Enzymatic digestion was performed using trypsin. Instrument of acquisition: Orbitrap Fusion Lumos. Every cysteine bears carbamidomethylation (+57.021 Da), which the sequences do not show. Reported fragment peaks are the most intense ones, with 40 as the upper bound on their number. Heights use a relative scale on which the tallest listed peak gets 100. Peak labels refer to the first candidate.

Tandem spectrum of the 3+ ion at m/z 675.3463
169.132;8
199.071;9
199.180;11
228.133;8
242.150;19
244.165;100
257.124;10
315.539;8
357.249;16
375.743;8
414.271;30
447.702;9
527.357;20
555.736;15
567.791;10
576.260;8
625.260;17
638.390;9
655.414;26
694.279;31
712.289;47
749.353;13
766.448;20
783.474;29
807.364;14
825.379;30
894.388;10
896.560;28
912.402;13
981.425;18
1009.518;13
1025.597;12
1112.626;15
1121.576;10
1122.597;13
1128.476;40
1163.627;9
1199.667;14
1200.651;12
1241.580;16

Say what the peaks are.
y2 (244.165) | y3 (357.249) | y4 (414.271) | y5 (527.357) | y6 (655.414) | y7 (783.474) | y8 (896.560) | y9 (1025.597) | y10 (1112.626) | y11 (1199.667) | b6 (625.260) | b7 (712.289) | b8 (825.379) | b9 (912.402) | b11 (1128.476) | b12 (1241.580) | b14^2 (749.353) | y6-NH3 (638.390) | y7-NH3 (766.448) | b7-H2O (694.279) | b8-H2O (807.364) | b9-H2O (894.388) | b9-H2O^2 (447.702) | b10-H2O (981.425) | b11-H2O^2 (555.736) | int. LQ (242.150) | int. QQ (257.124)

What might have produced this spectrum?
HSVDGESLSSELQQLGLPK
How sure: very strong
Also possible: none found

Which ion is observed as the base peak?
For m/z 244.165, the assignment is y2: the last 2 residues (PK), charge 1+.

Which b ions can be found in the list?
b6, b7, b8, b9, b11, b12 and b14.

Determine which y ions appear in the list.
y2, y3, y4, y5, y6, y7, y8, y9, y10 and y11.